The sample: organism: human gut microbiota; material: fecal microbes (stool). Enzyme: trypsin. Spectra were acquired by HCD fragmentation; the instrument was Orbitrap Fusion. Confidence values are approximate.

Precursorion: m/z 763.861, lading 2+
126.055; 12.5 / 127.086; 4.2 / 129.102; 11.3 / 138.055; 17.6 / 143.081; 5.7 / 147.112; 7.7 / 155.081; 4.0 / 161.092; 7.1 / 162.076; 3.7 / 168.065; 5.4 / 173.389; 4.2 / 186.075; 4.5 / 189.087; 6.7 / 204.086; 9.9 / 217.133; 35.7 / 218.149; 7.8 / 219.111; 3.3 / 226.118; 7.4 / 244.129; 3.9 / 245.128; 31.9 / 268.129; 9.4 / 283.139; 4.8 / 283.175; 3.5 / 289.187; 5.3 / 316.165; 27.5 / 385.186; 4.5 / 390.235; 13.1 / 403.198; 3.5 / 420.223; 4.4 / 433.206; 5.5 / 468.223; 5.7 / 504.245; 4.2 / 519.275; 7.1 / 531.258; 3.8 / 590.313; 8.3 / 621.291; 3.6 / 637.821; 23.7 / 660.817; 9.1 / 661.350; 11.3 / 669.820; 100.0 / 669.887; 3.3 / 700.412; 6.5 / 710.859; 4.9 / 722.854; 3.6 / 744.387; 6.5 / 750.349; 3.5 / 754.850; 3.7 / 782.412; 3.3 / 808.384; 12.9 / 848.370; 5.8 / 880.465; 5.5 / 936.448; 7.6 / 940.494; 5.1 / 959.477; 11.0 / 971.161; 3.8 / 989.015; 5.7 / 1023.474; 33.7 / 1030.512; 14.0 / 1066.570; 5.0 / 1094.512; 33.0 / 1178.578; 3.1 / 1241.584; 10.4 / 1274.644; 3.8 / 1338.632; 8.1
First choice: STPFASQM[Oxidation]AAETAAK
Certainty: 99%
Alternative assignments: none in contention
PTMs: oxidation on M8
Formula: C64H103N17O24S
Calculated mass: 1525.7083 Da
Intensity explained: 77%
Bonds covered: 13 of 14
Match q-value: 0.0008
Order not shown by the fragments: S1-T2
Labelled peaks: 669.82 = y13^2+, 217.13 = int PF-CO, 1023.47 = y10, 1094.51 = y11, 245.13 = int PF, 316.17 = int PFA, 637.82 = y13-CH4SO^2+, 1030.51 = y11-CH4SO, 390.24 = y4, 808.38 = y8, 129.10 = y1-H2O, 661.35 = y7, 959.48 = y10-CH4SO, 1241.58 = y12, 268.13 = b3-H2O, 660.82 = y13-H2O^2+, 590.31 = y6, 1338.63 = y13, 218.15 = y2, 147.11 = y1, 936.45 = y9, 226.12 = int TAA-H2O, 519.28 = y5, 161.09 = a2, 189.09 = b2, 744.39 = y8-CH4SO, 143.08 = int AA, 433.21 = b4, 289.19 = y3, 504.25 = b5, 244.13 = int TAA, 531.26 = int PFASQ, 754.85 = p-H2O^2+, 621.29 = y12^2+, 403.20 = int PFAS, 219.11 = int FA